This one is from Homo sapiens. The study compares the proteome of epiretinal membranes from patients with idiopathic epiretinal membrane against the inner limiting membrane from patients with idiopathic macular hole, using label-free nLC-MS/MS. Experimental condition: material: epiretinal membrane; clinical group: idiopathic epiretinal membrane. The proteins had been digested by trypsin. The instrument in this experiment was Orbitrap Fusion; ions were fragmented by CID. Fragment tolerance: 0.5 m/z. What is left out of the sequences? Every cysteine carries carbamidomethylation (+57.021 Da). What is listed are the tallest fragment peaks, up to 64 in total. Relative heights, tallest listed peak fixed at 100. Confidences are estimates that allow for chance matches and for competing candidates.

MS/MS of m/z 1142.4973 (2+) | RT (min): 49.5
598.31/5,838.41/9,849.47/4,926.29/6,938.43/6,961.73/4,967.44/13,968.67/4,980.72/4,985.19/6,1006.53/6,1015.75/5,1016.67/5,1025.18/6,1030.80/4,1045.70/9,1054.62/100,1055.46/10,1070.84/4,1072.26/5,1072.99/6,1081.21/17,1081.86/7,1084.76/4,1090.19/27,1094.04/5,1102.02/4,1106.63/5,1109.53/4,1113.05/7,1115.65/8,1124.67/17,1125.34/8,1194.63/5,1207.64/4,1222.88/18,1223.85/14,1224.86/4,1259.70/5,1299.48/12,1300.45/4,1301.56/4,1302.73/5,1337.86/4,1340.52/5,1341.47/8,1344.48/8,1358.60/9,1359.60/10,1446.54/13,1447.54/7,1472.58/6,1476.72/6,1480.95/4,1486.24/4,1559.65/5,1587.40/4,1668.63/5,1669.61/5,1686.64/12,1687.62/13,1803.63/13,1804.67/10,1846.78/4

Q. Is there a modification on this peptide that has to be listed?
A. Nope.

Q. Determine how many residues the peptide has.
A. The peptide has 19 residues.

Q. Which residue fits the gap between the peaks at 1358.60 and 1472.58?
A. A gap of 113.98 fits asparagine (N), residue mass 114.04.

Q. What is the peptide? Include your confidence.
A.
1. FTTMPFLFCNVNDVCNFAS	0.99

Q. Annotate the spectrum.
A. {"598.31": "y5", "838.41": "b7", "926.29": "y8", "967.44": "b8-H2O", "1054.62": "b17++", "1299.48": "y11", "1300.45": "y11 isotope", "1340.52": "b11-H2O", "1358.60": "b11", "1446.54": "y12", "1447.54": "y12 isotope", "1472.58": "b12", "1668.63": "b14-H2O", "1686.64": "b14", "1687.62": "b14 isotope", "1803.63": "y15", "1804.67": "y15 isotope", "1846.78": "b15"}